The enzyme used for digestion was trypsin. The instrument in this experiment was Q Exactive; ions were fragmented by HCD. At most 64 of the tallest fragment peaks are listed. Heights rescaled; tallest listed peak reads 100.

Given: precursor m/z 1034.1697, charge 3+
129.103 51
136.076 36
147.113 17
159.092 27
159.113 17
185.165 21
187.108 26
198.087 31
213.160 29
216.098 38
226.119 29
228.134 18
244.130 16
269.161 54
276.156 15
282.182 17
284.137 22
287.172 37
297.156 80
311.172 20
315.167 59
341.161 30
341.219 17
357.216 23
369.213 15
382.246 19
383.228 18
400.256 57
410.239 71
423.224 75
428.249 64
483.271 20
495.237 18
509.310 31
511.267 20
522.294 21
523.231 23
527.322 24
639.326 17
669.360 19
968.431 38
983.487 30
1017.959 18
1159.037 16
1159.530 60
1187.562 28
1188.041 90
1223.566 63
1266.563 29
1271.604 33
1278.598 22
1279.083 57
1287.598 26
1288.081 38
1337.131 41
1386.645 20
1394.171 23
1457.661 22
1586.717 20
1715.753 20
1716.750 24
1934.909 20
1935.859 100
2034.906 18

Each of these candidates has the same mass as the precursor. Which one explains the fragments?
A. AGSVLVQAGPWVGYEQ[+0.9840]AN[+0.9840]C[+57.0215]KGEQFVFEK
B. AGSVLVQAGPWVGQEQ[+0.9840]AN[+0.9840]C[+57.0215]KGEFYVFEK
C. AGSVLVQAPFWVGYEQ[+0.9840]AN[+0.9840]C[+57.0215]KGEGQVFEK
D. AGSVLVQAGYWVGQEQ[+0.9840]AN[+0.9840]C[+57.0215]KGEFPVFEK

Selected: A, AGSVLVQAGPWVGYEQ[+0.9840]AN[+0.9840]C[+57.0215]KGEQFVFEK. b and y ions that find a matching peak: 24 for A, 17 for B, 13 for C and 13 for D.

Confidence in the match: 98%
Interpreted peaks: y1-H2O (129.10), immonium Y (136.08), y1 (147.11), immonium W (159.09), internal SV-CO (159.11), internal VL-CO (185.17), internal SV (187.11), b3-H2O (198.09), internal VL (213.16), b3 (216.10), internal AGP (226.12), internal VQ (228.13), internal GSV (244.13), y2 (276.16), a4 (287.17), b4-H2O (297.16), b4 (315.17), internal GPW (341.16), internal LVQ (341.22), internal GSVL (357.22), a5 (400.26), b5-H2O (410.24), y3 (423.22), b5 (428.25), b6-H2O (509.31), y4 (522.29), b6 (527.32), y5 (669.36), y16++ (968.43), y8 (983.49), y17++ (1017.96), y19++ (1159.53), y20++ (1188.04), y21++ (1223.57), y10 (1271.60), y22-H2O++ (1278.60), y22-NH3++ (1279.08), y22++ (1287.60), y23++ (1337.13), y11 (1386.65), y12 (1457.66), y13 (1586.72), y14 (1715.75), y14 isotope (1716.75), y16 (1935.86), y17 (2034.91)